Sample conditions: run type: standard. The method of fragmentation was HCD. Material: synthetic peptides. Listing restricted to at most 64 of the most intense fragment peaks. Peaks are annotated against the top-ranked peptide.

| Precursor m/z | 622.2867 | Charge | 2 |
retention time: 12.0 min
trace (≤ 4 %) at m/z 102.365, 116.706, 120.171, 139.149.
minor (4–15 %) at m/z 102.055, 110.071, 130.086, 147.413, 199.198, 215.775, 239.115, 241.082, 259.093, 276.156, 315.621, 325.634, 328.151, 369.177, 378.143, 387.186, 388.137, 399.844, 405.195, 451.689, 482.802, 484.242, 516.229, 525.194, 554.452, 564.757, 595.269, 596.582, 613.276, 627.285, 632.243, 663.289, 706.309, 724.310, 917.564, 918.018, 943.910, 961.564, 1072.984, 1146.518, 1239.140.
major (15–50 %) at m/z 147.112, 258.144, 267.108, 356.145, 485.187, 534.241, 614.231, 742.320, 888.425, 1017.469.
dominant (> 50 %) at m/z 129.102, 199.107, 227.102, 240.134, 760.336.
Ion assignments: 147.112 y1 +K; 276.156 y2 +E; 405.195 y3 +E; 534.241 y4 +E; 663.289 y5 +E; 760.336 y6 +P; 888.425 y7 +K; 1017.469 y8 +E; 1146.518 y9 +E; 227.102 b2 +PE; 356.145 b3 +E; 484.242 b4 +K; 129.102 y1-H2O; 130.086 y1-NH3; 258.144 y2-H2O; 387.186 y3-H2O; 516.229 y4-H2O; 742.320 y6-H2O; 564.757 y9-H2O²⁺; 199.107 a2; 328.151 a3; 613.276 p-H2O²⁺; 241.082 internal EE-H2O; 259.093 internal EE; 388.137 internal EEE; 485.187 internal PEEE; 614.231 internal PEEEE; 102.055 imm E
Ranking:
  PEEKPEEEEK [99%]
Modifications: none | Elemental formula: C52H82N12O23 | Matched intensity: 73% | Backbone bonds with an ion: 9 of 9 | Precursor neutral mass: 1242.559 Da | Stretches of unproven order: none